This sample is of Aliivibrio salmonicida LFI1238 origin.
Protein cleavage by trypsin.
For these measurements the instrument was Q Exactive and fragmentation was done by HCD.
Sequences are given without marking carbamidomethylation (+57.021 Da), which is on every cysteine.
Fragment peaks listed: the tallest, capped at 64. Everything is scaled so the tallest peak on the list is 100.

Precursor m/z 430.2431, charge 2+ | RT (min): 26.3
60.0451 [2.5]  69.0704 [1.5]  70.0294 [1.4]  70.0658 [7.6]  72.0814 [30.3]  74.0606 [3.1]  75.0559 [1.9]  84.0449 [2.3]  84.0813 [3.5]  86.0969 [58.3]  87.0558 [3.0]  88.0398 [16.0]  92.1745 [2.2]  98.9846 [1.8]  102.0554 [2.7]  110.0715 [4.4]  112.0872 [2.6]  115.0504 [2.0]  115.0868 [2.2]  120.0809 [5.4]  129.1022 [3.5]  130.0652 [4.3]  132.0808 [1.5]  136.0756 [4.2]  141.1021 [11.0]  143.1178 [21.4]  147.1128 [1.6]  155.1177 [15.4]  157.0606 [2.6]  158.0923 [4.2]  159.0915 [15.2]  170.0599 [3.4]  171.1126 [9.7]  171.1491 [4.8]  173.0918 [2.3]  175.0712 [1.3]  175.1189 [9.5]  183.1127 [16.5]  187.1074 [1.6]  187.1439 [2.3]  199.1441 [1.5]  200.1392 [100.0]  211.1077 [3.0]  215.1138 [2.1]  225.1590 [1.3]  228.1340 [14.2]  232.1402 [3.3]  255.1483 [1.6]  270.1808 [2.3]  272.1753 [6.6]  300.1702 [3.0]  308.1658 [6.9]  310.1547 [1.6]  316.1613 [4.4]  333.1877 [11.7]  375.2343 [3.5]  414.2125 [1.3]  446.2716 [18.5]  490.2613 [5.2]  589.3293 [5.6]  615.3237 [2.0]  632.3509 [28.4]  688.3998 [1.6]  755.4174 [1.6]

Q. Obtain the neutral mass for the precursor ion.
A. It is 858.472 Da, since (m/z − 1.00728) × 2 gives that value.

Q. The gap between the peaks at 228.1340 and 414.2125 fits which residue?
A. Gap: 186.0785 | Match: tryptophan (W) | Residue mass: 186.0793

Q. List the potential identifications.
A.
* NIWITGR | confident, 99%

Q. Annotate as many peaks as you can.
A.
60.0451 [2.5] [?]  69.0704 [1.5] [?]  70.0294 [1.4] [?]  70.0658 [7.6] [?]  72.0814 [30.3] [?]  74.0606 [3.1] [Imm-T]  75.0559 [1.9] [?]  84.0449 [2.3] [?]  84.0813 [3.5] [?]  86.0969 [58.3] [Imm-L/I]  87.0558 [3.0] [a1]  88.0398 [16.0] [?]  92.1745 [2.2] [?]  98.9846 [1.8] [?]  102.0554 [2.7] [?]  110.0715 [4.4] [?]  112.0872 [2.6] [Imm-R-NH3]  115.0504 [2.0] [?]  115.0868 [2.2] [?]  120.0809 [5.4] [?]  129.1022 [3.5] [?]  130.0652 [4.3] [?]  132.0808 [1.5] [?]  136.0756 [4.2] [?]  141.1021 [11.0] [?]  143.1178 [21.4] [?]  147.1128 [1.6] [?]  155.1177 [15.4] [?]  157.0606 [2.6] [?]  158.0923 [4.2] [y1-NH3]  159.0915 [15.2] [Imm-W]  170.0599 [3.4] [?]  171.1126 [9.7] [?]  171.1491 [4.8] [?]  173.0918 [2.3] [?]  175.0712 [1.3] [?]  175.1189 [9.5] [y1]  183.1127 [16.5] [?]  187.1074 [1.6] [?]  187.1439 [2.3] [?]  199.1441 [1.5] [?]  200.1392 [100.0] [a2]  211.1077 [3.0] [b2-NH3]  215.1138 [2.1] [y2-NH3]  225.1590 [1.3] [?]  228.1340 [14.2] [b2]  232.1402 [3.3] [y2]  255.1483 [1.6] [?]  270.1808 [2.3] [?]  272.1753 [6.6] [IW-CO internal]  300.1702 [3.0] [IW internal]  308.1658 [6.9] [y5-NH3++]  310.1547 [1.6] [?]  316.1613 [4.4] [y3-NH3]  333.1877 [11.7] [y3]  375.2343 [3.5] [?]  414.2125 [1.3] [b3]  446.2716 [18.5] [y4]  490.2613 [5.2] [?]  589.3293 [5.6] [?]  615.3237 [2.0] [y5-NH3]  632.3509 [28.4] [y5]  688.3998 [1.6] [?]  755.4174 [1.6] [?]